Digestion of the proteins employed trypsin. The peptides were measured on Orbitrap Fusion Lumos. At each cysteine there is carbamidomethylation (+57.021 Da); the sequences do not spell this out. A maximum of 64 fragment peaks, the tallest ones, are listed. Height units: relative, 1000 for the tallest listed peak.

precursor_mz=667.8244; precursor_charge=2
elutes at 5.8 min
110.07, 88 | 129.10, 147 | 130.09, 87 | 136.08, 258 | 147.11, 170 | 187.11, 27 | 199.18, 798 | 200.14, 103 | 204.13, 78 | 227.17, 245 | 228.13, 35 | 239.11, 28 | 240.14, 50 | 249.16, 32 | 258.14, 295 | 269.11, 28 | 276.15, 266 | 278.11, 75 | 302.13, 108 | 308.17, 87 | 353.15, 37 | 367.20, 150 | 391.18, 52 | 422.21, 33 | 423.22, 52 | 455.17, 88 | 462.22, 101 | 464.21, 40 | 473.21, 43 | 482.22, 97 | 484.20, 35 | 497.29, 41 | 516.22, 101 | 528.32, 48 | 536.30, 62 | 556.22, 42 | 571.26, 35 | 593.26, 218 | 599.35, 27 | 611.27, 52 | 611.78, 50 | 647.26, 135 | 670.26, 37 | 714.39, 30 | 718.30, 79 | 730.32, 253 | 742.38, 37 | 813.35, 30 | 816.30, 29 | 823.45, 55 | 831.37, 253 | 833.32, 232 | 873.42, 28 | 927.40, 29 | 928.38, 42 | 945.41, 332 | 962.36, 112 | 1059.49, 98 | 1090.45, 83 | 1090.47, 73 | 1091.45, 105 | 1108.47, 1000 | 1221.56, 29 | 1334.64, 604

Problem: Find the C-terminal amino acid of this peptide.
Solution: Lysine, written K.

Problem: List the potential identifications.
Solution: LIYNTHMADEK
Reliability: confident, 99%

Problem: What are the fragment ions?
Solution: 110.07 is imm. H, 129.10 is y1-H2O+, 130.09 is y1-NH3+, 136.08 is imm. Y, 147.11 is y1+, 199.18 is a2+, 227.17 is b2+, 239.11 is int TH, 258.14 is y2-H2O+, 269.11 is int HM, 276.15 is y2+, 278.11 is int YN, 353.15 is int NTH, 391.18 is y3+, 455.17 is int HMAD, 462.22 is y4+, 464.21 is y8-H2O++, 473.21 is y8++, 484.20 is int NTHM, 516.22 is int YNTH, 593.26 is y5+, 714.39 is a6+, 730.32 is y6+, 742.38 is b6+, 813.35 is y7-H2O+, 831.37 is y7+, 873.42 is b7+, 927.40 is y8-H2O+, 928.38 is y8-NH3+, 945.41 is y8+, 1059.49 is b9+, 1090.45 is y9-H2O+, 1091.45 is y9-NH3+, 1108.47 is y9+, 1221.56 is y10+, 1334.64 is precursor+